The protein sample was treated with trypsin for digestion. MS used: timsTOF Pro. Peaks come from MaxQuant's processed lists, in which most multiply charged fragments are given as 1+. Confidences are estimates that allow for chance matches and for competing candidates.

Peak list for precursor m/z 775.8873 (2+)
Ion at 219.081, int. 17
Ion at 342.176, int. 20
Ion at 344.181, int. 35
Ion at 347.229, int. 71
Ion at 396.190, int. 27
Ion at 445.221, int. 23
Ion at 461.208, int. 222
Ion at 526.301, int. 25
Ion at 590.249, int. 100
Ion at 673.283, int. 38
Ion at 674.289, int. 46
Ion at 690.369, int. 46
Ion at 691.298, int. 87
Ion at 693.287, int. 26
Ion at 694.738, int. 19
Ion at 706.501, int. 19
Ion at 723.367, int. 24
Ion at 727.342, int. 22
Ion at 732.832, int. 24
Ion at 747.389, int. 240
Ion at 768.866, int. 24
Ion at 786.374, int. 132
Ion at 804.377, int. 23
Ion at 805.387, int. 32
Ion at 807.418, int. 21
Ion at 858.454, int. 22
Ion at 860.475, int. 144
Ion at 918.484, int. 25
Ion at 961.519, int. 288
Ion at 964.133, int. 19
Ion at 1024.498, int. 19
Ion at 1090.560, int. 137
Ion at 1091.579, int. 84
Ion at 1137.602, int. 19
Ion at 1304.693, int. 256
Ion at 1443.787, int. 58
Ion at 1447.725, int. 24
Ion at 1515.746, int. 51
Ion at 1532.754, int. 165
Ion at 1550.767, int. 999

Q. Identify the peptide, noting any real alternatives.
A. DMK[hydroxyisobutyryl]ETLGDDITVK 90%

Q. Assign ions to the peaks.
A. 219.081 [a2+], 344.181 [internal-K[hydroxyisobutyryl]E], 347.229 [y3+], 461.208 [b3+], 590.249 [b4+], 673.283 [b5-H2O+], 690.369 [y6+], 691.298 [b5+], 747.389 [y7+], 786.374 [b6-H2O+], 804.377 [b6+], 860.475 [y8+], 961.519 [y9+], 1090.560 [y10+], 1304.693 [y11+], 1550.767 [precursor+]

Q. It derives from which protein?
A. Signal peptide peptidase-like 2A (Sppl2a, Q9JJF9), residues 150 to 162.

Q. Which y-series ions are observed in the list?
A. y3, y6, y7, y8, y9, y10 and y11.

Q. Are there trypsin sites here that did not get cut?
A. Zero.

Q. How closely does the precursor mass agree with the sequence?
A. By calculation the m/z is 775.8845, which means an error of +3.5 ppm.